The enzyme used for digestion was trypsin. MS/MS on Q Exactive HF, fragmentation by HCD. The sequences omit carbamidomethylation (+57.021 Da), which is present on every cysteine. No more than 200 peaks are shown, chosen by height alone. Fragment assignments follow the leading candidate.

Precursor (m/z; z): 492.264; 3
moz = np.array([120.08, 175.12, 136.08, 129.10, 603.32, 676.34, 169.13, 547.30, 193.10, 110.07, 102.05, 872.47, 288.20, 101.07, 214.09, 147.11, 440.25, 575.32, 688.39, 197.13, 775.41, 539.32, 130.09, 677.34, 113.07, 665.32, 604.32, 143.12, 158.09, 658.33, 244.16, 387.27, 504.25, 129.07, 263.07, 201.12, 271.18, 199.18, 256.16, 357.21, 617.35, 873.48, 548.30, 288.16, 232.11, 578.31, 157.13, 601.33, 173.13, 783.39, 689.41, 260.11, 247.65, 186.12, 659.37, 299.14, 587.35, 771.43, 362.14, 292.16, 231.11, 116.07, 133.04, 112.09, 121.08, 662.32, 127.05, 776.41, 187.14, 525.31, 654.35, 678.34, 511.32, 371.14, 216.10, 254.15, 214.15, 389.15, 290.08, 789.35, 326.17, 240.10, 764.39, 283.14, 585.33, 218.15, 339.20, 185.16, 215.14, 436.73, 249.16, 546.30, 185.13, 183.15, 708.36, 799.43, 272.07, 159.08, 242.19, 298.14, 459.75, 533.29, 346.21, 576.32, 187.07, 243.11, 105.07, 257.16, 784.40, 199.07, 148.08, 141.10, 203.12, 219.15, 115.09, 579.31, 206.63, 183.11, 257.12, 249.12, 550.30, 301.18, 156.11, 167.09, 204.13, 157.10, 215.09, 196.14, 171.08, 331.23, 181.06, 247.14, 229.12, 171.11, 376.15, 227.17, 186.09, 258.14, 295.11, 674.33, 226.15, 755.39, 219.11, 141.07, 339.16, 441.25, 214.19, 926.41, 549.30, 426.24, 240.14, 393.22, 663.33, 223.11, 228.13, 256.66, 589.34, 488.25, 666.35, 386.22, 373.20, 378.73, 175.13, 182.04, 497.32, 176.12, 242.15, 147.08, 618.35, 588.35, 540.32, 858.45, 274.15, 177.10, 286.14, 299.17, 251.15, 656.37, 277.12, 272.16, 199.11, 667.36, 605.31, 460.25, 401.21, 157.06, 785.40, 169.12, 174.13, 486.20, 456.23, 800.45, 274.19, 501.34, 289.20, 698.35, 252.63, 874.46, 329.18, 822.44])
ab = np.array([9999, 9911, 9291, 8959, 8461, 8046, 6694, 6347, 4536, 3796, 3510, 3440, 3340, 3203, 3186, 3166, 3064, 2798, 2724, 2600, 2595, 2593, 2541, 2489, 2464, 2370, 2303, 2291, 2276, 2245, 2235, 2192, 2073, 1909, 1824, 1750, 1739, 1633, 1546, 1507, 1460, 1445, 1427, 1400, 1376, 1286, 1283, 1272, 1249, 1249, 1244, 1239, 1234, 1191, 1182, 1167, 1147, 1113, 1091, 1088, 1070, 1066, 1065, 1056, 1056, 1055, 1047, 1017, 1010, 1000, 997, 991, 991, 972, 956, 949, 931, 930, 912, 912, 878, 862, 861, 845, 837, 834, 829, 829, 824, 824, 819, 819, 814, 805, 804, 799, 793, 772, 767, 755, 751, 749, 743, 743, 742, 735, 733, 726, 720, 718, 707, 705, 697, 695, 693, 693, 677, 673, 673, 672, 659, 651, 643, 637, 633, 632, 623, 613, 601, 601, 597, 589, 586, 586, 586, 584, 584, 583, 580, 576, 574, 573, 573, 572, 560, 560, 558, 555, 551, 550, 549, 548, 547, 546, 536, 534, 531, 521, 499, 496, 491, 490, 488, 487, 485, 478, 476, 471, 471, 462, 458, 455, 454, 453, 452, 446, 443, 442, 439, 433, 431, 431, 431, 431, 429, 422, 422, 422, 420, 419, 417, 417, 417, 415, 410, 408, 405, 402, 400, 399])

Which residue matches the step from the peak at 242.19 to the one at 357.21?
The distance between the peaks is 115.02, which fits the residue mass of aspartate (D), 115.03.

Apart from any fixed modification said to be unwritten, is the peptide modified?
Yes, this peptide carries oxidation on M4.

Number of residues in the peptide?
Residue count: 12.

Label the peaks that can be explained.
175.12 y1, 288.20 y2, 387.27 y3, 547.30 y4, 274.15 y4(2+), 676.34 y5, 775.41 y6, 872.47 y7, 436.73 y7(2+), 242.19 b2, 357.21 b3, 504.25 b4, 252.63 b4(2+), 603.32 b5, 799.43 b7, 158.09 y1-NH3, 271.18 y2-NH3, 658.33 y5-H2O, 665.32 y11-NH3(2+), 339.20 b3-H2O, 440.25 b4-CH4SO, 539.32 b5-CH4SO, 456.23 b8-NH3(2+), 214.19 a2, 575.32 a5, 326.17 internal-PVE, 362.14 internal-DM(+15.99)V, 371.14 internal-VEC-H2O, 376.15 internal-LDM(+15.99), 389.15 internal-VEC, 486.20 internal-PVEC, 698.35 internal-PVECVI, 102.05 immonium E, 112.09 immonium R-NH3, 133.04 immonium C(cam), 176.12 y1 M+1, 289.20 y2 M+1, 441.25 b4-CH4SO M+1, 540.32 b5-CH4SO M+1, 548.30 y4 M+1, 576.32 a5 M+1, 604.32 b5 M+1, 677.34 y5 M+1, 873.48 y7 M+1

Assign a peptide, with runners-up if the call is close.
KLDM(+15.99)VPVECVIR - confident, 99%

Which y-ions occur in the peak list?
y1, y2, y3, y4, y5, y6 and y7.